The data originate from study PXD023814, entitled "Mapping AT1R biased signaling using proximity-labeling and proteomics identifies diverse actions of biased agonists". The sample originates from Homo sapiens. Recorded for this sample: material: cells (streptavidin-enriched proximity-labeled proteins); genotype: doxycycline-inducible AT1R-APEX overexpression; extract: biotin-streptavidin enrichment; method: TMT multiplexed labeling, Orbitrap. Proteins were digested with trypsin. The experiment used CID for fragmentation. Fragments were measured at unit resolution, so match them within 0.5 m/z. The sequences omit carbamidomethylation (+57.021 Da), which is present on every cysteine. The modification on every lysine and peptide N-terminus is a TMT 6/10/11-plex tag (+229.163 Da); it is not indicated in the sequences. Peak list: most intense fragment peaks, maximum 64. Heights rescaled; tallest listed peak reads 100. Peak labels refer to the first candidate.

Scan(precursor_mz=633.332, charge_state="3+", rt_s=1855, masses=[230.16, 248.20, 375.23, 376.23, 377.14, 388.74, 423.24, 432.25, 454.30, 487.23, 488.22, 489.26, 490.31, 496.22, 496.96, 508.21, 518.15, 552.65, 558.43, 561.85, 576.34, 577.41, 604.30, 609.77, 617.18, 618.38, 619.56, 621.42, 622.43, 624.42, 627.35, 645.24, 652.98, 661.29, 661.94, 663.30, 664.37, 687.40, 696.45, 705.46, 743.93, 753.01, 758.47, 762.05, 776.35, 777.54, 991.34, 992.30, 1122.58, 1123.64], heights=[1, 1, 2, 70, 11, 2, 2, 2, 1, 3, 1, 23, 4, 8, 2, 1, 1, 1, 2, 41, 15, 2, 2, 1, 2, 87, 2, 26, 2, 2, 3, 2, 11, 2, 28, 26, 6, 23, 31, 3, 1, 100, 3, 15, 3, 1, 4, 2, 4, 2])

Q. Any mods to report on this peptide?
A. None to report.

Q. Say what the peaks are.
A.
376.23	y1 +K
489.26	y2 +L
576.34	y3 +S
663.30	y4 +S
776.35	y5 +I
991.34	b6
496.22	b6(2+)
1122.58	b7 +M
561.85	b7(2+)
618.38	b8(2+) +I
661.94	b9(2+) +S
705.46	b10(2+) +S
762.05	b11(2+) +L
758.47	y5-H2O
624.42	y9-H2O(2+)
487.23	b6-H2O(2+)
652.98	b9-H2O(2+)
696.45	b10-H2O(2+)
753.01	b11-H2O(2+)
627.35	p-H2O(3+)
377.14	y1 M+1
490.31	y2 M+1
577.41	y3 M+1
664.37	y4 M+1
777.54	y5 M+1
992.30	b6 M+1
1123.64	b7 M+1

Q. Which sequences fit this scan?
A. CQDETQMISSLK
Est. probability: 0.99

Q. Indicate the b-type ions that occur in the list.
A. b6, b7, b8, b9, b10 and b11.

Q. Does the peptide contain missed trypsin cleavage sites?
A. No missed cleavages.